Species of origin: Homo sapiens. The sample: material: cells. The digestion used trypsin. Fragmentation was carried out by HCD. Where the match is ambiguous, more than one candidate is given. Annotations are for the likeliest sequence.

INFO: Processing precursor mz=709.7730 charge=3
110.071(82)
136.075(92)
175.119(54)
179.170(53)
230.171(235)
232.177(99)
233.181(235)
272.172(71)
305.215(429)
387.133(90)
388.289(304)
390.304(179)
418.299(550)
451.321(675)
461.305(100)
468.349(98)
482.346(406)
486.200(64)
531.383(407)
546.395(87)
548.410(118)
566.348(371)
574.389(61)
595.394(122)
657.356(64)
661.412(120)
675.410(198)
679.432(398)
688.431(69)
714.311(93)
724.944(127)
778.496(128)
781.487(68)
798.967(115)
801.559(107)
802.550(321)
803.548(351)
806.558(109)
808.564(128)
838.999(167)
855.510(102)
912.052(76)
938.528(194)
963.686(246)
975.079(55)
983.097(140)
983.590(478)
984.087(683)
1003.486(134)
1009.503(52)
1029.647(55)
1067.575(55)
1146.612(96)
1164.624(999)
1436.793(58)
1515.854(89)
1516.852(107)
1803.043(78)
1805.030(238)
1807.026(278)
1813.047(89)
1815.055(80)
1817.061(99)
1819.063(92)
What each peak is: intact tag = 305.215; PEC[Carbamidomethyl] internal = 387.133; a1 = 390.304; b1 = 418.299; y1 = 451.321; b3^2+ = 482.346; PEC[Carbamidomethyl]V internal = 486.200; b2 = 531.383; LK[TMTpro] internal = 546.395; y2 = 566.348; b5^2+ = 595.394; b6^2+ = 675.410; y3 = 679.432; PEC[Carbamidomethyl]VLD internal = 714.311; b7^2+ = 724.944; y4 = 778.496; b8^2+ = 781.487; y8^2+ = 798.967; b9^2+ = 838.999; y9^2+ = 855.510; y5 = 938.528; b3 = 963.686; y6 = 1067.575; y7-H2O = 1146.612; y7 = 1164.624
Leading candidate: [TMTpro]-LLK[TMTpro]PEC[Carbamidomethyl]VLDK[TMTpro] (secure)
Monoisotopic mass: 2126.2955 Da
Share of listed intensity explained: 53%
Bonds covered: 9 of 9
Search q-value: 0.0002
Source protein: Stalled ribosome sensor GCN1 (GCN1, Q92616)
Location: 927-936
Organism: Homo sapiens
Measured neutral mass: 2126.297 Da